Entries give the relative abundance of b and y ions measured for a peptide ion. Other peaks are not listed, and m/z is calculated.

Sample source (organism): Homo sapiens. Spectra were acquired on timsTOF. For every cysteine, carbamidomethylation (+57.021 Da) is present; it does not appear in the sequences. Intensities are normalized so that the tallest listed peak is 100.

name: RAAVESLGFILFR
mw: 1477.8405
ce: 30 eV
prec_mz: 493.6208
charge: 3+
mz: [299.183,322.187,398.251,435.271,527.294,548.355,614.326,695.424,727.410,752.445,784.431,865.529,931.500,952.561]
intensity: [20.7,48.0,69.3,37.3,48.7,70.7,100.0,35.3,38.0,92.0,57.3,12.0,47.3,41.3]
label: ["b3+","y2+","b4+","y3+","b5+","y4+","b6+","y5+","b7+","y6+","b8+","y7+","b9+","y8+"]

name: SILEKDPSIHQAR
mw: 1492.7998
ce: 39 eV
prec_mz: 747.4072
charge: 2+
mz: [201.123,314.207,374.215,443.250,511.274,571.345,624.358,686.372,711.390,808.442,923.469,983.541,1051.564,1180.607]
intensity: [43.1,22.9,52.9,37.3,63.4,24.2,25.5,77.8,41.8,100.0,86.9,54.9,19.0,15.0]
label: ["b2+","b3+","y3+","b4+","y4+","b5+","y5+","b6+","y6+","y7+","y8+","b9+","y9+","y10+"]

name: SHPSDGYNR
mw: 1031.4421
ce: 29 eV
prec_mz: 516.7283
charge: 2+
mz: [225.098,289.162,322.151,509.247,524.210,581.231,624.274,711.306,808.358,858.338,945.417]
intensity: [18.6,23.7,12.1,31.3,9.4,22.4,16.7,36.1,100.0,2.4,12.7]
label: ["b2+","y2+","b3+","y4+","b5+","b6+","y5+","y6+","y7+","b8+","y8+"]

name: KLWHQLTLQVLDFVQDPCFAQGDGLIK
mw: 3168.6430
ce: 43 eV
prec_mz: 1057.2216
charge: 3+
mz: [428.266,430.302,565.325,602.351,603.303,624.367,724.846,730.409,738.422,774.380,801.446,806.467,811.956,861.490,925.520,948.515,983.033,1020.599,1031.560,1075.533,1185.109,1205.598,1220.628,1247.726,1284.657,1320.625,1371.700]
intensity: [47.3,55.4,73.6,43.2,80.4,40.6,51.4,37.2,36.5,58.1,13.5,37.2,100.0,75.7,70.3,34.4,58.1,43.2,52.7,89.8,67.6,8.1,51.4,14.9,50.7,33.8,34.4]
label: ["b3+","y4+","b4+","y6+","y11++","b10++","y13++","y7+","b12++","y14++","y8+","b6+","b13++","b14++","b15++","y9+","b16++","b8+","b17++","y19++","b19++","y11+","b20++","b10+","b21++","y12+","y24++"]

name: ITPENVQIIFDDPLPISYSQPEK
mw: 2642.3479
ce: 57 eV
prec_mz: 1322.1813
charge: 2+
mz: [373.208,588.299,654.346,751.362,782.404,1048.531]
intensity: [100.0,60.0,42.4,62.4,11.8,49.4]
label: ["y3+","y5+","b6+","y6+","b7+","y9+"]

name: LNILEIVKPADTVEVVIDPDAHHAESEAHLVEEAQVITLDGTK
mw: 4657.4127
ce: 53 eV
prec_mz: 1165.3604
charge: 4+
mz: [341.218,454.302,583.345,634.341,654.382,696.429,703.916,747.425,768.438,795.497,817.972,867.506,923.592,924.048,974.552,1045.589,1139.072,1174.631,1307.757,1349.159]
intensity: [18.4,71.8,78.7,65.0,57.3,62.2,74.8,93.2,64.1,35.9,100.0,86.4,8.7,57.3,43.7,22.3,86.4,52.4,11.7,47.6]
label: ["b3+","b4+","b5+","y6+","b12++","b6+","b13++","y7+","b14++","b7+","b15++","b16++","b8+","b17++","y9+","y10+","y21++","y11+","b12+","y25++"]

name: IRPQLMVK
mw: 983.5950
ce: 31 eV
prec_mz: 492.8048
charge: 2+
mz: [270.192,367.245,495.304,608.388,715.417,739.428,838.497]
intensity: [60.8,35.8,79.1,100.0,54.7,35.8,38.5]
label: ["b2+","b3+","b4+","b5+","y6+","b6+","b7+"]

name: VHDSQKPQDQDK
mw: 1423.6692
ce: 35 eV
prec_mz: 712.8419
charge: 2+
mz: [237.135,352.162,390.198,505.225,567.252,695.347,730.337,858.432,986.490,1035.485,1073.522,1163.544,1188.549]
intensity: [32.2,41.7,41.7,19.6,47.6,100.0,62.5,33.3,44.7,36.3,30.3,42.3,22.6]
label: ["b2+","b3+","y3+","y4+","b5+","b6+","y6+","y7+","y8+","b9+","y9+","b10+","y10+"]